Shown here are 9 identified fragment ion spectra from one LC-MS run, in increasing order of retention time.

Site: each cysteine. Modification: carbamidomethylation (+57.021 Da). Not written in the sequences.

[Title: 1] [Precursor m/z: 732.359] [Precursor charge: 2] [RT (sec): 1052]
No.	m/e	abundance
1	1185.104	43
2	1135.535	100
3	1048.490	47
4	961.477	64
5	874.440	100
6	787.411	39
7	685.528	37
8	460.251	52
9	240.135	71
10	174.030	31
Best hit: LSGASSSSAQQANQK
Confidence in the match: high
PTMs: none
Chemical formula: C57H98N20O25
Share of listed intensity explained: 81%
Peak annotations:
* 1135.535 = y11+
* 874.440 = y8+
* 240.135 = b3-H2O+
* 961.477 = y9+
* 460.251 = y4+
* 1048.490 = y10+
* 787.411 = y7+

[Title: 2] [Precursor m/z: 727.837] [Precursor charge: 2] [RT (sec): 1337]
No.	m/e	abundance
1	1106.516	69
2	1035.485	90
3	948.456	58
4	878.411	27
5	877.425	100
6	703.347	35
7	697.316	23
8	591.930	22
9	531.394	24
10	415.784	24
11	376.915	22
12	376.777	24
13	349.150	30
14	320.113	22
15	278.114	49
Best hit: YGGAASASSGQSQAGR
Confidence in the match: high
PTMs: none
Chemical formula: C57H91N21O24
Share of listed intensity explained: 70%
Peak annotations:
* 877.425 = y9+
* 1035.485 = y11+
* 1106.516 = y12+
* 948.456 = y10+
* 278.114 = b3+
* 703.347 = y7+
* 349.150 = b4+

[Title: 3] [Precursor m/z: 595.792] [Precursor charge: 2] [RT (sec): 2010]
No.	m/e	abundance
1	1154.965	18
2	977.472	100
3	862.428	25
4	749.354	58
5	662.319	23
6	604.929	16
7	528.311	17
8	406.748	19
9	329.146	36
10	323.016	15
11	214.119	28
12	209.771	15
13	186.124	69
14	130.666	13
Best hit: NVDISTNANSR
Confidence in the match: high
PTMs: none
Chemical formula: C46H79N17O20
Share of listed intensity explained: 75%
Peak annotations:
* 977.472 = y9+
* 186.124 = a2+
* 749.354 = y7+
* 329.146 = b3+
* 214.119 = b2+
* 862.428 = y8+
* 662.319 = y6+

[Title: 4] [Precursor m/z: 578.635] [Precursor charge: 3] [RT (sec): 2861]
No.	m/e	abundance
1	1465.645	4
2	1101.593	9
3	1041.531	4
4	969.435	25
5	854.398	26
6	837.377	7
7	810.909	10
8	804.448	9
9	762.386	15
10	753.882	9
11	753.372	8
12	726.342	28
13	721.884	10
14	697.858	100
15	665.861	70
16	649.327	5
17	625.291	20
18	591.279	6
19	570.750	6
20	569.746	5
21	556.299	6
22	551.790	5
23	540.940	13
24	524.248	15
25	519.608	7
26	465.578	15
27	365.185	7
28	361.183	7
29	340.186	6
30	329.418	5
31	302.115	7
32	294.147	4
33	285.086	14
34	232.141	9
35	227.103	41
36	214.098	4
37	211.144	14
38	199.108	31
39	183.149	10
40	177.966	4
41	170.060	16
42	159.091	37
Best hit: LPEPGEAPRPVPEAM[+15.9949]K
Confidence in the match: very high
PTMs: oxidation on M15
Chemical formula: C76H124N20O24S
Share of listed intensity explained: 44%
Peak annotations:
* 697.858 = y13++
* 665.861 = y13-CH4SO++
* 465.578 = y13+++
* 762.386 = y14++
* 211.144 = b2+
* 540.940 = y15+++
* 183.149 = a2+
* 810.909 = y15++
* 753.372 = y14-H2O++
* 365.185 = y3+
* 556.299 = y10++
* 591.279 = y5+
* 340.186 = b3+
* 649.327 = y12++
* 294.147 = y2+

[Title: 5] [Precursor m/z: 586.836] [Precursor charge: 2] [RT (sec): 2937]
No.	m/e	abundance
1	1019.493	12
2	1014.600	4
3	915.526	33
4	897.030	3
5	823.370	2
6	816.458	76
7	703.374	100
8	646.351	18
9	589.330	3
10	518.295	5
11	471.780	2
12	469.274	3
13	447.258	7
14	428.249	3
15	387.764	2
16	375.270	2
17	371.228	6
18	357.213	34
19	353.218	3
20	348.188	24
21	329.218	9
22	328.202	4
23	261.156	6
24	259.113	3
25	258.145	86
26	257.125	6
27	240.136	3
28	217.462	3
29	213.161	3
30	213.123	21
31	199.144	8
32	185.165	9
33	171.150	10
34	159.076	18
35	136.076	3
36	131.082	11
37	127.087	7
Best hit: SAVVIGGAAVSGGK
Confidence in the match: very high
PTMs: none
Chemical formula: C50H89N15O17
Share of listed intensity explained: 86%
Peak annotations:
* 703.374 = y9+
* 258.145 = b3+
* 816.458 = y10+
* 357.213 = b4+
* 915.526 = y11+
* 348.188 = y4+
* 159.076 = b2+
* 646.351 = y8+
* 131.082 = a2+
* 171.150 = internal VV-CO
* 185.165 = internal VI-CO
* 329.218 = a4+
* 199.144 = internal VV
* 447.258 = y5+
* 257.125 = internal GGAA
* 261.156 = y3+
* 518.295 = y6+
* 1014.600 = y12+
* 213.161 = internal VI
* 589.330 = y7+
* 240.136 = b3-H2O+

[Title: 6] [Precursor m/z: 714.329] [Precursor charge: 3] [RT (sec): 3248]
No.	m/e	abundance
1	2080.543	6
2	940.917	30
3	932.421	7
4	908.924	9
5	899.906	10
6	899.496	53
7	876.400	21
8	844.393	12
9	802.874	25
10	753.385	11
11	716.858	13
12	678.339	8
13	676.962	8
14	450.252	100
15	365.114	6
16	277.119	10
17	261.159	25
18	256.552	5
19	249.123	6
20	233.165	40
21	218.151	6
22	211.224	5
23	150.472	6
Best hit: IFEM[+15.9949]GDTTESDPREVEAAK
Confidence in the match: high
PTMs: oxidation on M4
Chemical formula: C89H141N23O36S
Share of listed intensity explained: 81%
Peak annotations:
* 450.252 = y8++
* 899.496 = y8+
* 233.165 = a2+
* 940.917 = y17++
* 802.874 = y15++
* 261.159 = b2+
* 876.400 = y16++
* 716.858 = y13++
* 844.393 = y16-CH4SO++
* 277.119 = internal FE
* 249.123 = internal FE-CO
* 218.151 = y2+

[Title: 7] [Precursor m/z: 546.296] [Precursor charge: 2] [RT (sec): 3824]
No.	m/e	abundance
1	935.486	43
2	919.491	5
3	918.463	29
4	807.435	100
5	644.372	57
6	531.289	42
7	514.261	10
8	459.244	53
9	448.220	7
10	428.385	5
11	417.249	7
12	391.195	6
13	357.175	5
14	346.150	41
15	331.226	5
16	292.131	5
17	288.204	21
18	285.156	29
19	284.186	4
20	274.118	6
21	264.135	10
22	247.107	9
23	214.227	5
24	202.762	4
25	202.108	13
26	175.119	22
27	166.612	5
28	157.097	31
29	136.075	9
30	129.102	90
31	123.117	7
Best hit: GVQYLNEIR
Confidence in the match: very high
PTMs: none
Chemical formula: C48H78N14O15
Share of listed intensity explained: 84%
Peak annotations:
* 807.435 = y6+
* 129.102 = a2+
* 644.372 = y5+
* 459.244 = y7-H2O++
* 935.486 = y7+
* 531.289 = y4+
* 157.097 = b2+
* 285.156 = b3+
* 918.463 = y7-NH3+
* 175.119 = y1+
* 288.204 = y2+
* 264.135 = internal QY-CO
* 514.261 = y4-NH3+
* 136.075 = immonium Y
* 417.249 = y3+
* 448.220 = b4+
* 391.195 = internal VQY
* 357.175 = internal LNE
* 292.131 = internal QY

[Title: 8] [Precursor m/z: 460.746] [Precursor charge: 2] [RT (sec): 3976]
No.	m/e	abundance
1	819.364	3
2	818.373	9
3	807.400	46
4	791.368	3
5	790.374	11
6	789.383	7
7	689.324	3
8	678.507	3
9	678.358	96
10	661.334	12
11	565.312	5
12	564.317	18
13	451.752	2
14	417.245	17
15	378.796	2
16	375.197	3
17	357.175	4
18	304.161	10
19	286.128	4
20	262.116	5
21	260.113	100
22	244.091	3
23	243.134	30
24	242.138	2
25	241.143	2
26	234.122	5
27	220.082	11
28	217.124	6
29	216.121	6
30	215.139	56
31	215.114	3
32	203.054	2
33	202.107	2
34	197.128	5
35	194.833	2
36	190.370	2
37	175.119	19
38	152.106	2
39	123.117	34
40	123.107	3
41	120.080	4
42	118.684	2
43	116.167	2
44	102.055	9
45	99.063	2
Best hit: LENFLER
Confidence in the match: very high
PTMs: none
Chemical formula: C41H65N11O13
Share of listed intensity explained: 59%
Peak annotations:
* 678.358 = y5+
* 215.139 = a2+
* 807.400 = y6+
* 243.134 = b2+
* 175.119 = y1+
* 564.317 = y4+
* 417.245 = y3+
* 661.334 = y5-NH3+
* 790.374 = y6-NH3+
* 304.161 = y2+
* 102.055 = immonium E
* 789.383 = y6-H2O+
* 120.080 = immonium F
* 357.175 = b3+
* 244.091 = internal EN

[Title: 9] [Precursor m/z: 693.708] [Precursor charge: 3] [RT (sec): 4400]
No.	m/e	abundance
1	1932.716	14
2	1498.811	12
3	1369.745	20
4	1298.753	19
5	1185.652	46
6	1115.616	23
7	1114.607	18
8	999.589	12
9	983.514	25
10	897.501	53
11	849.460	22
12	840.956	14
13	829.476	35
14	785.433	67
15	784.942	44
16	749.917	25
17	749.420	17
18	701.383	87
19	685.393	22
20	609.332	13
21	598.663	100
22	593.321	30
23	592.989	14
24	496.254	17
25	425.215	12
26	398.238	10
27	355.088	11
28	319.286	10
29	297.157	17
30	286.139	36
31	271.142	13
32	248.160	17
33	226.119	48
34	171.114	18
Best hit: IGDPQAQAIADAVKPEVQTK
Confidence in the match: very high
PTMs: none
Chemical formula: C90H151N25O31
Share of listed intensity explained: 80%
Peak annotations:
* 598.663 = y17+++
* 701.383 = y6+
* 897.501 = y17++
* 226.119 = internal PQ
* 1185.652 = y11+
* 784.942 = y15++
* 286.139 = b3+
* 829.476 = y7+
* 593.321 = y11++
* 749.917 = y14++ 13C
* 983.514 = y19++
* 1115.616 = y10+ 13C
* 685.393 = y13++
* 1369.745 = y13+
* 1298.753 = y12+
* 1114.607 = y10+
* 171.114 = b2+
* 297.157 = internal PQA
* 496.254 = internal PQAQA
* 749.420 = y14++
* 248.160 = y2+
* 271.142 = internal AQA
* 425.215 = internal PQAQ
* 999.589 = y9+

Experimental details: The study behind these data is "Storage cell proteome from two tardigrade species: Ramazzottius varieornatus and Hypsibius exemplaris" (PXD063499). The study's record names Ramazzottius varieornatus and Hypsibius exemplaris. The sample: material: storage cells; treatment: starved 48 h. The proteins underwent trypsin digestion. Instrument used: Orbitrap Exploris 480. Fragmentation used: HCD.